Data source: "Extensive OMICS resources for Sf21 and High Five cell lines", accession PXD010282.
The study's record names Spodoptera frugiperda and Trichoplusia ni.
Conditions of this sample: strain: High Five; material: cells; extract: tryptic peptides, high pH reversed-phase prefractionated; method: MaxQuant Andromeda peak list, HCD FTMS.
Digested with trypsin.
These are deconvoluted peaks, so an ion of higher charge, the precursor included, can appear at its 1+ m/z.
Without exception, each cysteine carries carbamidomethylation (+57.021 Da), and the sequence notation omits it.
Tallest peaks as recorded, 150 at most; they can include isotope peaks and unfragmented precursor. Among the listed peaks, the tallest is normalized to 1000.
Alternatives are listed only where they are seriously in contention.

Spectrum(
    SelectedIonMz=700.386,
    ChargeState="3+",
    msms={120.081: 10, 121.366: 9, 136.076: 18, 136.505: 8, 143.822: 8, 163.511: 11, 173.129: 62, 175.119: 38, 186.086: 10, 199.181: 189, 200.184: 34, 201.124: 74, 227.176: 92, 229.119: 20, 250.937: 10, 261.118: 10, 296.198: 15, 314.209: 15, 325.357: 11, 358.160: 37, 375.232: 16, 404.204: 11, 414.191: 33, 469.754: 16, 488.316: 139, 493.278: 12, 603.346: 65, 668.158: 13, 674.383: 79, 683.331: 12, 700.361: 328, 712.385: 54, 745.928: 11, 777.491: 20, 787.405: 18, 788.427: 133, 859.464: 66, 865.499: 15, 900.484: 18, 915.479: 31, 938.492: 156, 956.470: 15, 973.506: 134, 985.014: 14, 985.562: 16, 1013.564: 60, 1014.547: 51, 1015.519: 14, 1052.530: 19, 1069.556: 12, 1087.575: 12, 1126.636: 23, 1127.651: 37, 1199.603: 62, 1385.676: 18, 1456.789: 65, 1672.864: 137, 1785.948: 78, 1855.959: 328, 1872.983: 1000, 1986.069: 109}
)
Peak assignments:
y1: 175.119
y3: 375.232
y4: 488.316
y5: 603.346
y6: 674.383
y7: 788.427
y8: 859.464
y9: 973.506
y13: 1456.789
y15: 1672.864
y16: 1785.948
y17: 1872.983
y18: 1986.069
b2: 227.176
b3: 314.209
b9: 1013.564
b10: 1126.636
y9-NH3: 956.470
y10-NH3: 1069.556
y17-NH3: 1855.959
y18-NH3(2+): 985.014
b3-H2O: 296.198
a2: 199.181
a9: 985.562
int LS-CO: 173.129
int NA: 186.086
int LS: 201.124
int DL: 229.119
a2 isotope: 200.184
Leading candidate: LLSLTDRDVLNANADLSIR
Estimated probability: 0.99
Modified residues: none
Chemical formula: C89H155N27O31
Calculated mass: 2098.1382 Da
Share of listed intensity explained: 74%
Cleavages seen: 14 of 18
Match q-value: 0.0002
From protein: Endoplasmin (LOC113506484, A0A7E5WWA9)
Location: 121-139